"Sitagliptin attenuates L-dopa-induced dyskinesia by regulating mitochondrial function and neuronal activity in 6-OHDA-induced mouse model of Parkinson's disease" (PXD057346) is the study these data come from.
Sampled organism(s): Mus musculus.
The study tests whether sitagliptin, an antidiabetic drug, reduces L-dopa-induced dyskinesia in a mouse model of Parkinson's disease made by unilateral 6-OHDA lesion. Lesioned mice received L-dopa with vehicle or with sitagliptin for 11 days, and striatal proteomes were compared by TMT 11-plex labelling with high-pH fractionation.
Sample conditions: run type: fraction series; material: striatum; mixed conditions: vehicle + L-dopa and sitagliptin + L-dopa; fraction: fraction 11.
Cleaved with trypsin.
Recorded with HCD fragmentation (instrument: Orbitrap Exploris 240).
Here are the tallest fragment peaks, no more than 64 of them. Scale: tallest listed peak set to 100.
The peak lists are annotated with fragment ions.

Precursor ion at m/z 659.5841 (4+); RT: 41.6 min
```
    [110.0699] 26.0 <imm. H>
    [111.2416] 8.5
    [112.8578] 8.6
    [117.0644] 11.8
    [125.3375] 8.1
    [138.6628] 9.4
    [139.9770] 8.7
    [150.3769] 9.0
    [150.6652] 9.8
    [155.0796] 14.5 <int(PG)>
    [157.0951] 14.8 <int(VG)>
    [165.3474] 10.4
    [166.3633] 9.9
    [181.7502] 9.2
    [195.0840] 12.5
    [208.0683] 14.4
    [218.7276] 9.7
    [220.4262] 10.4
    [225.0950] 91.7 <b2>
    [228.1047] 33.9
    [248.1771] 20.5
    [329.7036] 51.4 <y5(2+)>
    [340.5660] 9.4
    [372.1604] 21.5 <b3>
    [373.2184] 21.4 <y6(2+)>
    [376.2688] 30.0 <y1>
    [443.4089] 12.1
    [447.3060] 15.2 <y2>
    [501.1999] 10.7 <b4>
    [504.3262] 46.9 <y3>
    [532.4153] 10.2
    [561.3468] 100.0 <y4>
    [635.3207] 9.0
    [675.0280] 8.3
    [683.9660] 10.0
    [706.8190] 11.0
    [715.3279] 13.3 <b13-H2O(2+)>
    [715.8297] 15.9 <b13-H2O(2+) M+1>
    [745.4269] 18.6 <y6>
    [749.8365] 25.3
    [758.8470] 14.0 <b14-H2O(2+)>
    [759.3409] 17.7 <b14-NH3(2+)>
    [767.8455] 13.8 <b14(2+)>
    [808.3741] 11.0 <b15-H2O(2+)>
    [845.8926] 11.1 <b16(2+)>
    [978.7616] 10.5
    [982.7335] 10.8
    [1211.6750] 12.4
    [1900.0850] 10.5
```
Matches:
#1 SHFESSTVRVESTSVGSISPGGAK[TMT6plex] (probable, 90%)
Modifications: a TMT 6/10/11-plex tag on K24
Calculated monoisotopic mass: 2634.3452 Da
Precursor mass error: -14.4 ppm
Intensity explained: 62%
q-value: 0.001
Taxon: Mus musculus
Observed mass: 2634.307 Da